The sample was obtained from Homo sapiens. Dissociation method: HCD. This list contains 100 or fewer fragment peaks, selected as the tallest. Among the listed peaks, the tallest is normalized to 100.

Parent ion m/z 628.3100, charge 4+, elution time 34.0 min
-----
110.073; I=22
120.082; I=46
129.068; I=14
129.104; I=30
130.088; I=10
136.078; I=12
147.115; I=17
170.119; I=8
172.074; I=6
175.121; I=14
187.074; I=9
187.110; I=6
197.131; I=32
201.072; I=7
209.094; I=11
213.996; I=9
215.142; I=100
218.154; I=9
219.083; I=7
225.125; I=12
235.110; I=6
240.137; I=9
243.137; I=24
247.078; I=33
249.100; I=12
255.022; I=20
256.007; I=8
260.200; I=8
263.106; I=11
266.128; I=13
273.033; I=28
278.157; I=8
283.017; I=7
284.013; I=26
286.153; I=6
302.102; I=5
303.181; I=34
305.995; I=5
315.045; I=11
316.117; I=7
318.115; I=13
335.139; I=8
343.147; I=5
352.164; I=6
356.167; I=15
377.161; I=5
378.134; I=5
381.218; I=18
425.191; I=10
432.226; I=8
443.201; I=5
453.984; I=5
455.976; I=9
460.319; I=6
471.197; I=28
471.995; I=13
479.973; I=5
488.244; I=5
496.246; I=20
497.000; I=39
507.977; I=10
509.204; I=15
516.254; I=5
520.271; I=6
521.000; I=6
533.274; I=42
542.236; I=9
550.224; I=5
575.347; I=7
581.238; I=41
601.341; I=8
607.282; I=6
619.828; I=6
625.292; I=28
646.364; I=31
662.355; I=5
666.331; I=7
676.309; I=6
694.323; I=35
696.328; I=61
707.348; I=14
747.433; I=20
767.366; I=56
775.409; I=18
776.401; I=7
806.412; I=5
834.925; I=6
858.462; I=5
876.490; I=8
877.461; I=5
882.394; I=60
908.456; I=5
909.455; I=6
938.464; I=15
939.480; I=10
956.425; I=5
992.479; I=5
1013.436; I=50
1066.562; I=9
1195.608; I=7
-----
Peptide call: SASRKSQEKPREIMDAAEDYAK
Reliability: 90%
Modifications: none
Chemical formula: C104H172N32O38S
Calculated mass: 2509.2231 Da
Explained intensity: 27%
Bonds covered: 9 of 21
Protein match: Aspartate--tRNA ligase, cytoplasmic (DARS1, P14868)
Location: 5-26
Taxon: Homo sapiens
Measured neutral mass: 2509.211 Da
What each peak is: 129.104: y1-H2O | 130.088: y1-NH3 | 136.078: immonium Y | 147.115: y1 | 218.154: y2 | 316.117: internal AED | 318.115: internal MDA | 381.218: y3 | 496.246: y4 | 607.282: y5-H2O | 625.292: y5 | 696.328: y6 | 767.366: y7 | 882.394: y8 | 938.464: y16-H2O^2+ | 1013.436: y9
Further peaks fit a co-eluting peptide: HQEGEIFDTEKEKYEITEQR (4+, m/z 628.05): 175.121: y1 | 266.128: b2 | 303.181: y2 | 432.226: y3 | 533.274: y4 | 581.238: b5 | 646.364: y5 | 694.323: b6 | 775.409: y6 | 956.425: b8 | 1066.562: y8 | 1195.608: y9